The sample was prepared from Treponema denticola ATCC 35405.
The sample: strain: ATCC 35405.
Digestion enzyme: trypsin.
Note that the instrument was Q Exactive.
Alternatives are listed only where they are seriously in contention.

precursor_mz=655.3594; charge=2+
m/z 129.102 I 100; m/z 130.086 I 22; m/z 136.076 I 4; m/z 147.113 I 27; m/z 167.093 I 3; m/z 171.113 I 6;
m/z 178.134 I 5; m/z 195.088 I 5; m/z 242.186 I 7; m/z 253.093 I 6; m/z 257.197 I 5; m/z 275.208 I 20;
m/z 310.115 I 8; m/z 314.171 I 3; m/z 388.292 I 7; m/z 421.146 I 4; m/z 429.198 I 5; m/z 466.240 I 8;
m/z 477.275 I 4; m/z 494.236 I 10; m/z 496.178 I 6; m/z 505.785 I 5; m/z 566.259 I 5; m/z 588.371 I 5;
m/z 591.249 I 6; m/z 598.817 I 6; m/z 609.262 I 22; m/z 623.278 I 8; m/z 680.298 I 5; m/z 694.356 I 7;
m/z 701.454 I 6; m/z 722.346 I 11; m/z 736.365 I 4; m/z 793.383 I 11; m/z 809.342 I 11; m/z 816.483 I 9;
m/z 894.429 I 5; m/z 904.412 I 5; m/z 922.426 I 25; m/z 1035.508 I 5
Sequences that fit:
- LGEGHDIAEIKK (0.99)
Calculated mass: 1308.7038 Da | Mass error: +0.4 ppm | Intensity explained: 88% | Bonds covered: 11 of 11 | Species: Treponema denticola | Precursor neutral mass: 1308.704 Da
Fragment assignments: y1-H2O = 129.102 | y1-NH3 = 130.086 | y1 = 147.113 | int GH-CO = 167.093 | b2 = 171.113 | int GH = 195.088 | int IK = 242.186 | int HD = 253.093 | y2-H2O = 257.197 | y2 = 275.208 | int GHD = 310.115 | int IAE = 314.171 | y3 = 388.292 | int DIAE = 429.198 | a5 = 466.240 | y8^2 = 477.275 | b5 = 494.236 | y9^2 = 505.785 | y5 = 588.371 | b6-H2O = 591.249 | y11^2 = 598.817 | b6 = 609.262 | a7 = 694.356 | y6 = 701.454 | b7 = 722.346 | b8 = 793.383 | y7 = 816.483 | a9 = 894.429 | b9-H2O = 904.412 | b9 = 922.426 | b10 = 1035.508